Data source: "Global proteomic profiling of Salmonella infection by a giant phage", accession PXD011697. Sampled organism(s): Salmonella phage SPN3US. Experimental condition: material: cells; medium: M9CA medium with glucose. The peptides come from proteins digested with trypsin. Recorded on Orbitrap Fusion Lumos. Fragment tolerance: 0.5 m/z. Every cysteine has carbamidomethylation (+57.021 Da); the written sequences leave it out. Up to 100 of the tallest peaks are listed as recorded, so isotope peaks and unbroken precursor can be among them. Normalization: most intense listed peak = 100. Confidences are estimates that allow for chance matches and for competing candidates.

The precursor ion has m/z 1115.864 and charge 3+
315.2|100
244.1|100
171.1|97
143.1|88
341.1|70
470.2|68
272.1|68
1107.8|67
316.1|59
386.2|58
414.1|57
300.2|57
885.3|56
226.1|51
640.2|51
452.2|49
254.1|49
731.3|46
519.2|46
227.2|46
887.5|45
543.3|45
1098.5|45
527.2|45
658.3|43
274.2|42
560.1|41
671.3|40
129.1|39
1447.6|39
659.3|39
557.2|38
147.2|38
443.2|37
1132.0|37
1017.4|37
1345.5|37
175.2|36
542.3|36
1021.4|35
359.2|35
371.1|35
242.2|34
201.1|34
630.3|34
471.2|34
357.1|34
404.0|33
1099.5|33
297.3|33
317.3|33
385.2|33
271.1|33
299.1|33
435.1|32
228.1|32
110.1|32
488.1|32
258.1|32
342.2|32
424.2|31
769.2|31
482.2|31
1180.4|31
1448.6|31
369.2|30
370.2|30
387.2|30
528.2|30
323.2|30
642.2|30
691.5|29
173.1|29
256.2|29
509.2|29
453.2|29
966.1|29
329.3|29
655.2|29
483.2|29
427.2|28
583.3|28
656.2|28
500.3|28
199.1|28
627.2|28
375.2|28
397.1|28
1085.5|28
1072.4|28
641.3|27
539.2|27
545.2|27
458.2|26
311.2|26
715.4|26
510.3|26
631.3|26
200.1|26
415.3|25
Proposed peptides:
#1 GLTSEGLIQSVSDQHDAILSDYERPDDEQK	confident, 99%
Molecular formula: C140H221N39O56 | Share of listed intensity explained: 25% | Bond coverage: 16 of 29 | Residues whose order the peaks leave open: G1-L2, I8-S10, S12-Q14, H15-L19, S20-Y22, P25-D26, E28-Q29
Peak annotations: H immonium 110.1, y1-H2O 129.1, a2 143.1, y1 147.2, b2 171.1, a3 244.1, b3 272.1, b4 359.2, y3 404.0, b5-H2O 470.2, b5 488.1, y8(2+) 509.2, y4 519.2, b6 545.2, b7 658.3, y11(2+) 691.5, y6 731.3, y7 887.5, y16(2+) 966.1, b11 1085.5, y20(2+) 1180.4